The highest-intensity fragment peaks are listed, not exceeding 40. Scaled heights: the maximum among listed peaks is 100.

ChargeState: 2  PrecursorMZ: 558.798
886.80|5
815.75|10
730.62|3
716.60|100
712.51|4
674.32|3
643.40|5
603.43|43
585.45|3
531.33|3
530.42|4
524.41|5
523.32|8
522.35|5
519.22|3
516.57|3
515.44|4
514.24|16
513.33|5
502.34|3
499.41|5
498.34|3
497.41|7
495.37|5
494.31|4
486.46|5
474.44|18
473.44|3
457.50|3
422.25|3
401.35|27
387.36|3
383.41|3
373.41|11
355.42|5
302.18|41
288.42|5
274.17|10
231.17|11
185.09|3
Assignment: DDAVLESVIR (prob. 0.99)
Modifications: none
Molecular formula: C47H81N13O18
Explained intensity: 79%
Bond coverage: 7 of 9
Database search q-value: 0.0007
Protein: Protein timeless (tim, P49021)
Residues: 75-84
Species: Drosophila melanogaster
Precursor neutral mass: 1115.581 Da
Residues the ladder does not order: I9-R10
Fragment matches: 288.42 y2 | 387.36 y3 | 474.44 y4 | 603.43 y5 | 716.60 y6 | 815.75 y7 | 886.80 y8 | 231.17 b2 | 302.18 b3 | 401.35 b4 | 514.24 b5 | 643.40 b6 | 730.62 b7 | 457.50 y4-NH3 | 585.45 y5-H2O | 383.41 b4-H2O | 712.51 b7-H2O | 274.17 a3 | 373.41 a4

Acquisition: This one is from Drosophila melanogaster. Sample conditions: strain: S2; material: cells, immunoprecipitated gel band. The protein sample was treated with trypsin for digestion. How were the spectra acquired? On LTQ Orbitrap Elite, using CID. Fragment tolerance: 0.5 m/z.